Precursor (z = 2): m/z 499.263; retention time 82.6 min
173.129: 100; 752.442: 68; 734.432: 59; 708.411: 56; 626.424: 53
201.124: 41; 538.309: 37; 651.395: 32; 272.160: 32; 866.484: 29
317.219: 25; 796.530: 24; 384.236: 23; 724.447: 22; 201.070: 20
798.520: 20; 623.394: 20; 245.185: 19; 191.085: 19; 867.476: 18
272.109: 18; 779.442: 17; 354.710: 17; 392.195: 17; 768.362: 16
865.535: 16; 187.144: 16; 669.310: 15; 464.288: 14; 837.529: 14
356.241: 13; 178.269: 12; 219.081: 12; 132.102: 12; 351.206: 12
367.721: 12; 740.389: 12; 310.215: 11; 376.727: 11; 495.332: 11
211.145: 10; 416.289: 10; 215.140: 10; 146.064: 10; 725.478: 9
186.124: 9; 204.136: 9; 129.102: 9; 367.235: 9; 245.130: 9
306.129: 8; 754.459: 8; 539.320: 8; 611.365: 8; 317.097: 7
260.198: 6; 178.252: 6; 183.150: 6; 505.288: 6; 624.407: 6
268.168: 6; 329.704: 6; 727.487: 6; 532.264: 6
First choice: MSAPFFLGK
Conf.: 99%
PTMs: none; Molecular formula: C48H72N10O11S; Monoisotopic mass: 996.5103 Da; Backbone bonds with an ion: 7 of 8; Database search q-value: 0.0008; Neutral mass: 996.511 Da; Order not shown by the fragments: G8-K9
Ions assigned: 129.10 is y1-H2O | 186.12 is y2-H2O | 191.09 is a2 | 201.07 is b2-H2O | 204.14 is y2 | 219.08 is b2 | 272.11 is b3-H2O | 317.22 is y3 | 354.71 is y6^2 | 464.29 is y4 | 611.37 is y5 | 708.41 is y6 | 779.44 is y7 | 866.48 is y8
Likely interfering peptide: TVAVPLVGKL (2+), giving 132.10 is y1 | 201.12 is b2 | 260.20 is y2 | 272.16 is b3 | 416.29 is y4 | 626.42 is y6 | 796.53 is y8

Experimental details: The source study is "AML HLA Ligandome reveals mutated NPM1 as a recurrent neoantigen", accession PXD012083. This sample is of Homo sapiens origin. Sample conditions: clinical group: acute myeloid leukemia; extract: HLA-bound peptides (immunoprecipitation). The peptides were not produced by a protease digestion step. Peptides were fragmented with HCD.